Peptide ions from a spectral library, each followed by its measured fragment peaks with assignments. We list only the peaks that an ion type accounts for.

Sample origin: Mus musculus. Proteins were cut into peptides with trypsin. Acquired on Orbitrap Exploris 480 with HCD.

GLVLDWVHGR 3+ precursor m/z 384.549
143.12 [100] <a2>
159.09 [30] <imm W>
171.11 [25] <b2>
175.12 [17] <y1>
369.20 [47] <y3>
441.73 [29] <y7++>
468.27 [32] <y4>
654.34 [20] <y5>
769.37 [81] <y6>
Confidence: confident, 99%

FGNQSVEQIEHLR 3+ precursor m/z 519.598
175.12 [98] <y1>
288.21 [97] <y2>
425.26 [56] <y3>
554.30 [100] <y4>
667.39 [72] <y5>
924.49 [80] <y7>
Confidence: confident, 99%